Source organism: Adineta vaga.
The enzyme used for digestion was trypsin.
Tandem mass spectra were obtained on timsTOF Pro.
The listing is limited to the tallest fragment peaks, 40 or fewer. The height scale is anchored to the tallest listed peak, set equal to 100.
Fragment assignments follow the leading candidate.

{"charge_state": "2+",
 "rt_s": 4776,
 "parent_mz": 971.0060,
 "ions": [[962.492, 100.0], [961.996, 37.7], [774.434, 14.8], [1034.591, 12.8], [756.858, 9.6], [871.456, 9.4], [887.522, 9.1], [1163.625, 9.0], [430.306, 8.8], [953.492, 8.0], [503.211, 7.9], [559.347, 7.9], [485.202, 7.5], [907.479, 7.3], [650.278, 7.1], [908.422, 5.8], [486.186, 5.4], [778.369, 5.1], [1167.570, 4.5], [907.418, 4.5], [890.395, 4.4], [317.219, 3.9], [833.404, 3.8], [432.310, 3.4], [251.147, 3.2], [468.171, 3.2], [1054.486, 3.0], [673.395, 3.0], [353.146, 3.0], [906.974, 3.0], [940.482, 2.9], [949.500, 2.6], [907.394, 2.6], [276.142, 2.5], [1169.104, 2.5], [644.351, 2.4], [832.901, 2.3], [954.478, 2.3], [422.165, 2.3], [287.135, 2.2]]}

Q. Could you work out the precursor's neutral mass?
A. 1939.997 Da, obtained as 2 × (m/z − 1.00728).

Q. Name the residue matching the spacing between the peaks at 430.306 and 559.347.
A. The match is glutamate (E): gap 129.041, residue mass 129.043.

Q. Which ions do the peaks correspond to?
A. y3 +GLK at 317.22 | y4 +L at 430.31 | y5 +E at 559.35 | y6 +N at 673.40 | y7 +T at 774.43 | y8 +I at 887.52 | y9 +F at 1034.59 | y10 +Q[Deamidated] at 1163.63 | y15++ at 871.46 | y16++ +A at 906.97 | b3 +QAS at 287.14 | b5 +TD at 503.21 | b6 +F at 650.28 | b7 +K at 778.37 | b8 +Q[Deamidated] at 907.42 | b9 +F at 1054.49 | b10 +I at 1167.57 | b5-H2O at 485.20 | b5-NH3 at 486.19 | b8-NH3 at 890.40 | b15-NH3++ at 832.90 | precursor-H2O++ at 962.00 | precursor-NH3++ at 962.49 | b15-NH3++ isotope at 833.40

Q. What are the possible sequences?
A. QASTDFKQ[Deamidated]FITNELGLK
Match probability: 99%

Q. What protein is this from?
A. Alanine--glyoxylate aminotransferase (EDS130_LOCUS25569, A0A813QG43, Adineta ricciae), residues 282 to 298 (shared; other genes: 1).

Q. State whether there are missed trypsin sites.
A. The enzyme failed to cut after K7, giving a count of 1.

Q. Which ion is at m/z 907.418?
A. The peak at m/z 907.418 belongs to b8, i.e. the first 8 residues (QASTDFKQ), charge 1+.

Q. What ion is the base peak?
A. Peak m/z 962.492 -> precursor-NH3++: the whole peptide after loss of ammonia.